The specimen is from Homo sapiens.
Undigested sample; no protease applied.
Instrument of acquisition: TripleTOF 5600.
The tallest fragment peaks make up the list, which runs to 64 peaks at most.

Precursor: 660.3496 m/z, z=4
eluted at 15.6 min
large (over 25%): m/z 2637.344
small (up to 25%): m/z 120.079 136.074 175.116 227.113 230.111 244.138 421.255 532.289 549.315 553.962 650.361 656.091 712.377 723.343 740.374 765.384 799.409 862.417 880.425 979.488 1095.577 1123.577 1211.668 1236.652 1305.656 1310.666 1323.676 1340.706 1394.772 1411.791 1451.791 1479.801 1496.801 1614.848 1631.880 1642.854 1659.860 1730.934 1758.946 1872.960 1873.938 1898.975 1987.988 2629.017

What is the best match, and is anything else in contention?
* SRPGRGEPRFISVGYVDDTQFVR: near certain, 99%

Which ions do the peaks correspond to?
F immonium 120.079; Y immonium 136.074; y1 175.116; b2-17 227.113; int. TQ 230.111; b2 244.138; y3 421.255; y4-17 532.289; y4 549.315; b15^3 553.962; y5 650.361; precursor-17^4 656.091; a7 712.377; b7-17 723.343; b7 740.374; y6 765.384; y7-18 862.417; y7 880.425; y8 979.488; b10-17 1123.577; b11-17 1236.652; b12-17 1323.676; b12 1340.706; b14-17 1479.801; b14 1496.801; a15 1631.880; b15-17 1642.854; b15 1659.860; a16 1730.934; b16 1758.946; b17 1873.938; y16 1898.975

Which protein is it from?
HLA class I histocompatibility antigen, B alpha chain (HLA-B, P01889), residues 37 to 59 (not unique: other genes encoding it, 2).